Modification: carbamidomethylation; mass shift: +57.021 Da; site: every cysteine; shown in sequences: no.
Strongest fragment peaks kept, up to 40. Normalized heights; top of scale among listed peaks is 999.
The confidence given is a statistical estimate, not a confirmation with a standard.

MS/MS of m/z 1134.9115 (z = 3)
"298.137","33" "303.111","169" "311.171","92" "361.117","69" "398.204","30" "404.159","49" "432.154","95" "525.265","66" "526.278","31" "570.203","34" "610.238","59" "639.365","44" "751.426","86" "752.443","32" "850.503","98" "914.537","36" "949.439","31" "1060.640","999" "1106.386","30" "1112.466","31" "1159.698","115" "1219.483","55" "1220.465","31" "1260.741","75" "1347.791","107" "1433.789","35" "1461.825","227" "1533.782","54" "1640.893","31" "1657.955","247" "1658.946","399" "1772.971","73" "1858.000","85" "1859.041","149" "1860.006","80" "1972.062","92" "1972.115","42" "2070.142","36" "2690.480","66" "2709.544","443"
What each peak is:
m/z 751.426: y6
m/z 850.503: y7
m/z 1060.640: y9
m/z 1159.698: y10
m/z 1260.741: y11
m/z 1347.791: y12
m/z 1461.825: y13
m/z 1657.955: y15
m/z 1859.041: y17
m/z 1972.115: y18
m/z 303.111: b3
m/z 432.154: b4
m/z 1106.386: b10
m/z 1219.483: b11
m/z 1433.789: y26-H2O++
m/z 404.159: a4
m/z 311.171: int NPV
m/z 361.117: int CAE
m/z 398.204: int SNPV
m/z 1658.946: y15 iso1
Candidates:
1. ACAESCP[+15.9949]EANILVISNPVNSTVPIVSEIFKK | less likely

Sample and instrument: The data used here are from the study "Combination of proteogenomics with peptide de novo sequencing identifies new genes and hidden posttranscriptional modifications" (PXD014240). The sample was sourced from Sordaria macrospora. The sample: strain: R19027 (wild type); genotype: wild type; genome: PRJNA391581; material: mycelium; time: 7 days; medium: BMM liquid medium; method: trypsin digestion, pH 8. Protein cleavage by trypsin.